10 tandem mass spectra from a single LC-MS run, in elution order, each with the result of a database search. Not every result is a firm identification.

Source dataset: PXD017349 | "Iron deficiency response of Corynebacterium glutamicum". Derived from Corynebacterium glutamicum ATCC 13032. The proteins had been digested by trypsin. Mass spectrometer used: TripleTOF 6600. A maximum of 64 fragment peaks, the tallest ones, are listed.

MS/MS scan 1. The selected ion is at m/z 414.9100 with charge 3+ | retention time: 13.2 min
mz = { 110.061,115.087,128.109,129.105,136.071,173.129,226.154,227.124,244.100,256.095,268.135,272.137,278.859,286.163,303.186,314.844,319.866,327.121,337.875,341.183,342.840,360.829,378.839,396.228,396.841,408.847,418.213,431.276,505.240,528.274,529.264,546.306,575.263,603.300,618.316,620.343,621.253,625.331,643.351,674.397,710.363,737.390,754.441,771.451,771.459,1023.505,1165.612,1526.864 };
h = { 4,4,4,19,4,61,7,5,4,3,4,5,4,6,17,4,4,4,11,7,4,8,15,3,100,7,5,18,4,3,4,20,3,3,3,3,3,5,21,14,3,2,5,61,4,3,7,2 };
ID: SLGTIPKDQRK, probability 90%
Precursor error: -0.8 ppm
Cleavages seen: 4 of 10
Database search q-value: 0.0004
Observed mass: 1241.708 Da
Order not fixed by the main ion series: S1-I5, Q9-K11
Peak labels:
173.129 → a2+
341.183 → b4-H2O+
431.276 → y3+
529.264 → y4-NH3+
546.306 → y4+
674.397 → y5+
771.451 → y6+

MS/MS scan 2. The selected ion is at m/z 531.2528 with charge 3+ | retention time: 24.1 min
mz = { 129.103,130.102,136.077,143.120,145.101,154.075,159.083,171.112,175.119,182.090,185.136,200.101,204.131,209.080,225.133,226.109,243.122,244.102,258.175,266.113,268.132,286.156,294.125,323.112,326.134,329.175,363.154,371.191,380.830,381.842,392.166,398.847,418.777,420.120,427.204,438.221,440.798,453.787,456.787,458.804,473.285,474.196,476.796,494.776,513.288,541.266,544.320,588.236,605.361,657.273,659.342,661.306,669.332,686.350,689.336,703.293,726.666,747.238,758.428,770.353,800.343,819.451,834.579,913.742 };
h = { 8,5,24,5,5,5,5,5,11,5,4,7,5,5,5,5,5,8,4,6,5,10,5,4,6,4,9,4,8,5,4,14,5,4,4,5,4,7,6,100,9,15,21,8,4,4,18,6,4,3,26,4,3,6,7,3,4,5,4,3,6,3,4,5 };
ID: QAYENNNVDAGIQR, probability 90%
Precursor error: -1.3 ppm
Cleavages seen: 6 of 13
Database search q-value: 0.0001
Observed mass: 1590.737 Da
Order not fixed by the main ion series: Q1-A2, Y3-N7, G11-Q13
Peak labels:
136.077 → Y immonium
175.119 → y1+
182.090 → b2-H2O+
200.101 → b2+
286.156 → y2-NH3+
371.191 → y7-NH3++
473.285 → y4+
474.196 → b4-H2O+
544.320 → y5+
588.236 → b5-H2O+
659.342 → y6+
758.428 → y7+

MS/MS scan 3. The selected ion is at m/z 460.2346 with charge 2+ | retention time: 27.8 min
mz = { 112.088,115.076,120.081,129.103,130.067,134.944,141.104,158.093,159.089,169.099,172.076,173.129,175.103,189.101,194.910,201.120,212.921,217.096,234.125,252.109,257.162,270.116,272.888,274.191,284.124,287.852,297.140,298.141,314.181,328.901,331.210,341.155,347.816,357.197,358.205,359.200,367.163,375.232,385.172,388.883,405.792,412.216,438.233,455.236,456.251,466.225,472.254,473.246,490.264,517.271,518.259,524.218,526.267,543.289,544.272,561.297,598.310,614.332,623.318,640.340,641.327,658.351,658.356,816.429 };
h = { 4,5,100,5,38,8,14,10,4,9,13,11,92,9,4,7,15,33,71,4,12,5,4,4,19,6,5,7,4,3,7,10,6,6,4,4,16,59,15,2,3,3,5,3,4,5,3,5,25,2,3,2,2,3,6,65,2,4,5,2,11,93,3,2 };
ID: NFPADTVR, probability 99%
Precursor error: -1.4 ppm
Cleavages seen: 5 of 7
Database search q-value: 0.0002
Observed mass: 918.455 Da
Order not fixed by the main ion series: N1-F2, V7-R8
Peak labels:
120.081 → F immonium
158.093 → y1-NH3+
234.125 → a2+
257.162 → y2-NH3+
274.191 → y2+
284.124 → internal PAD
341.155 → b3-H2O+
358.205 → y3-NH3+
375.232 → y3+
385.172 → internal PADT
472.254 → y4-H2O+
490.264 → y4+
543.289 → y5-H2O+
544.272 → y5-NH3+
561.297 → y5+
640.340 → y6-H2O+
641.327 → y6-NH3+
658.351 → y6+

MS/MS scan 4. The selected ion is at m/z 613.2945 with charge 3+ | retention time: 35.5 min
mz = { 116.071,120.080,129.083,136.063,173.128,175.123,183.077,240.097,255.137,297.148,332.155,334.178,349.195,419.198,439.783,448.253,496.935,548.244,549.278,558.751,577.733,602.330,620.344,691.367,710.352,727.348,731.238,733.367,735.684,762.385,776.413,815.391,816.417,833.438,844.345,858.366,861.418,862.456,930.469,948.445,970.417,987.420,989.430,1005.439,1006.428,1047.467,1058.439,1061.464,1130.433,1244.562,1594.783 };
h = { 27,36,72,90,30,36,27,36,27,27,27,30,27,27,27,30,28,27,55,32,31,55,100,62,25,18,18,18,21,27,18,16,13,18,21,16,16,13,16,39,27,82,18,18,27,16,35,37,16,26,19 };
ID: EAEQERFDAAAATVSSR, probability 90%
Precursor error: +0.8 ppm
Cleavages seen: 4 of 16
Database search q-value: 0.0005
Observed mass: 1836.862 Da
Order not fixed by the main ion series: E1-D8, A12-T13, V14-R17
Peak labels:
120.080 → F immonium
183.077 → b2-H2O+
332.155 → y3-NH3+
448.253 → y4+
602.330 → y6-H2O+
620.344 → y6+
691.367 → y7+
816.417 → y9-NH3+
833.438 → y9+
930.469 → y10-H2O+
987.420 → b8-H2O+
1005.439 → b8+
1058.439 → b9-H2O+

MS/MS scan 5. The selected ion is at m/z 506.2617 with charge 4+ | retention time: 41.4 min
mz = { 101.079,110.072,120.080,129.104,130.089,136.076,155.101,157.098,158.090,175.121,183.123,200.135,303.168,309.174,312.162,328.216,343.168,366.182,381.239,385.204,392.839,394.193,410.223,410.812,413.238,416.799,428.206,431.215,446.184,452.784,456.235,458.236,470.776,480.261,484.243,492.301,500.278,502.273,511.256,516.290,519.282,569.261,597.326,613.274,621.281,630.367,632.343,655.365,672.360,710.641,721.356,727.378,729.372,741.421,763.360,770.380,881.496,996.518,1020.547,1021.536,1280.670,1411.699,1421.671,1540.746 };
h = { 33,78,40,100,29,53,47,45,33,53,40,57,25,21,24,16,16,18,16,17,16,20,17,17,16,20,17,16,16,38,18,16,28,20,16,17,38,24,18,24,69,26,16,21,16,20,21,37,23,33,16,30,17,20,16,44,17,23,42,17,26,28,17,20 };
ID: VGVVGAGAMGADHIDRINNR, probability 90%
Precursor error: -2.4 ppm
Cleavages seen: 7 of 19
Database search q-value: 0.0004
Observed mass: 2021.018 Da
Order not fixed by the main ion series: V1-G2, V3-A6, G7-A8, G10-D12, H13-R16, I17-N19
Peak labels:
110.072 → H immonium
129.104 → a2+
157.098 → b2+
158.090 → y1-NH3+
175.121 → y1+
366.182 → internal DHI
385.204 → y6-H2O++
516.290 → y4+
519.282 → y8++
655.365 → y5-NH3+
770.380 → y14++
1020.547 → y8-NH3+
1280.670 → y11+
1411.699 → y12+

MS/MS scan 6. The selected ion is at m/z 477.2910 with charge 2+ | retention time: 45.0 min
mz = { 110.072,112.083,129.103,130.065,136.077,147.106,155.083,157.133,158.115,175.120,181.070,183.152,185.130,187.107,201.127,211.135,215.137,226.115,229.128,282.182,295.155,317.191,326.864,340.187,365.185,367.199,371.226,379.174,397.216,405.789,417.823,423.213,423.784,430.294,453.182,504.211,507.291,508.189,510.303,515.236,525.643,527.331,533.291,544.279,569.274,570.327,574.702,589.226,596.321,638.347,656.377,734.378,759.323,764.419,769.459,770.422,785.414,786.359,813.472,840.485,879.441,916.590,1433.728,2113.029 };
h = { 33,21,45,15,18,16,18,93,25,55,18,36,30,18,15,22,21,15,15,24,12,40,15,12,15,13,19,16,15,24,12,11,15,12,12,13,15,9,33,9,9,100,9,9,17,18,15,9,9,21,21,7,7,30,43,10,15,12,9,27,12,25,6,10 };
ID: IAIEPIAAR, probability 99%
Precursor error: -3.3 ppm
Cleavages seen: 6 of 8
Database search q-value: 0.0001
Observed mass: 952.567 Da
Order not fixed by the main ion series: P5-I6
Peak labels:
157.133 → a2+
175.120 → y1+
185.130 → b2+
229.128 → y2-NH3+
282.182 → internal PIA
317.191 → y3+
340.187 → internal IEP
510.303 → y5-NH3+
527.331 → y5+
656.377 → y6+
769.459 → y7+
840.485 → y8+

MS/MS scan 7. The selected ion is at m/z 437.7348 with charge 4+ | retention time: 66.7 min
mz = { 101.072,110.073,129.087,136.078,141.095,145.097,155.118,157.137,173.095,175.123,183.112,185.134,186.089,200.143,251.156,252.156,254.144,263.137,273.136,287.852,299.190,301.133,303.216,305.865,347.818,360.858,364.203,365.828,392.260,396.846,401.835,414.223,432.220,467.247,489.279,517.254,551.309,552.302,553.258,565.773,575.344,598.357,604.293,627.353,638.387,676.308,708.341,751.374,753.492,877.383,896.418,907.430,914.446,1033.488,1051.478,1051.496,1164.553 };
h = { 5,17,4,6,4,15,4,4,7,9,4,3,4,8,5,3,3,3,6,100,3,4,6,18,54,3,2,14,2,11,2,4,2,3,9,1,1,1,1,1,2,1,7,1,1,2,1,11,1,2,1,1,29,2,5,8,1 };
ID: TANIALLHYFDGEKR, probability 90%
Precursor error: +2.7 ppm
Cleavages seen: 6 of 14
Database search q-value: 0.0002
Observed mass: 1746.910 Da
Order not fixed by the main ion series: T1-A2, N3-L7, F10-D11, G12-E13, K14-R15
Peak labels:
110.073 → H immonium
136.078 → Y immonium
145.097 → a2+
173.095 → b2+
303.216 → y2+
489.279 → y4+
517.254 → y8-H2O++
751.374 → y6+
896.418 → y7-H2O+
914.446 → y7+
1033.488 → y8-H2O+
1051.496 → y8+

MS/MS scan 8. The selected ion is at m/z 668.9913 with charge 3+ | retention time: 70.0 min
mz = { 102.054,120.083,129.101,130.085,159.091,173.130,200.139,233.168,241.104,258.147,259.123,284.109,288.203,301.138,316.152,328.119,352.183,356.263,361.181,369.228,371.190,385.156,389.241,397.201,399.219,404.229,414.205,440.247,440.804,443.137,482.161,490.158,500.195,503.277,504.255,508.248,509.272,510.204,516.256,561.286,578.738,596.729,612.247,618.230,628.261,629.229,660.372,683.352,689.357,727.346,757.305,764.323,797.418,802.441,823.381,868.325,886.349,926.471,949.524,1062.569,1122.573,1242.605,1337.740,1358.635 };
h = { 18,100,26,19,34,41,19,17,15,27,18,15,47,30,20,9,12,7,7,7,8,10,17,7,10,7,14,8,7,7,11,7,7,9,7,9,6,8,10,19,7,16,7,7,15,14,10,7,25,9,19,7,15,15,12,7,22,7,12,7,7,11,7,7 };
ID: AVKGPDDDEEFLWNIEK, probability 90%
Precursor error: +2.2 ppm
Cleavages seen: 5 of 16
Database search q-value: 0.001
Observed mass: 2003.952 Da
Order not fixed by the main ion series: A1-E10, I15-K17
Peak labels:
102.054 → E immonium
120.083 → F immonium
129.101 → y1-H2O+
130.085 → y1-NH3+
159.091 → W immonium
258.147 → y2-H2O+
259.123 → y2-NH3+
389.241 → y3+
443.137 → internal PDDD
503.277 → y4+
689.357 → y5+
802.441 → y6+
949.524 → y7+

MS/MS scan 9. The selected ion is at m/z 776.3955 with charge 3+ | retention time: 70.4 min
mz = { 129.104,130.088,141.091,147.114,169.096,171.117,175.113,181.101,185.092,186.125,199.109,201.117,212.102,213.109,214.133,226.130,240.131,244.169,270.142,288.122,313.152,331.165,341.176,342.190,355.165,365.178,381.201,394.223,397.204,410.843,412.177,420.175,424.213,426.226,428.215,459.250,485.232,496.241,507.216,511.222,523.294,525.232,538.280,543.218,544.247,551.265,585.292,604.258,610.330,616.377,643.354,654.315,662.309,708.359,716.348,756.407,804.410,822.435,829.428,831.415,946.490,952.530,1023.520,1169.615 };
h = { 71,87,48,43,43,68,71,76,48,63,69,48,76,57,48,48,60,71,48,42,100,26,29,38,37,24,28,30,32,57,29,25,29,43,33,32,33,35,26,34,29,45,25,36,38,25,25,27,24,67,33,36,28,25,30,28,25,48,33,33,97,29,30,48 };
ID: TTQTAPTAASDLFAESYKLSPK, probability 60%
Observed mass: 2326.165 Da
Peak labels:
129.104 → y1-H2O+
130.088 → y1-NH3+
147.114 → y1+
185.092 → b2-H2O+
214.133 → y4-NH3++
244.169 → y2+
313.152 → b3-H2O+
331.165 → b3+
485.232 → b5-H2O+
1169.615 → y10+

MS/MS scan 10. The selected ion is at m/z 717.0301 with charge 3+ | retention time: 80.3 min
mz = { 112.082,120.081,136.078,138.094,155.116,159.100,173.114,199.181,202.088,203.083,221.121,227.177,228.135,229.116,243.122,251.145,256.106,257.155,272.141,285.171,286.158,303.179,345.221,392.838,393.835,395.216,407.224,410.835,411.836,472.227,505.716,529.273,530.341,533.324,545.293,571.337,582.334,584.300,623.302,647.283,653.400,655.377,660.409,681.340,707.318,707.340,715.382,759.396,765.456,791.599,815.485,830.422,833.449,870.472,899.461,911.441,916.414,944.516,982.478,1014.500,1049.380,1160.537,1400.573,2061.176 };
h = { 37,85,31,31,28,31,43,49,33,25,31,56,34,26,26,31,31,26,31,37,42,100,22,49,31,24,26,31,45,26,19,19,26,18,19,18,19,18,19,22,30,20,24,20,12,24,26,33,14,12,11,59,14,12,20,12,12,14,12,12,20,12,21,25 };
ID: ILVISDSGNGDTFADLIDQR, probability 60%
Observed mass: 2148.068 Da
Peak labels:
120.081 → F immonium
199.181 → a2+
227.177 → b2+
303.179 → y2+
759.396 → y6+
830.422 → y7+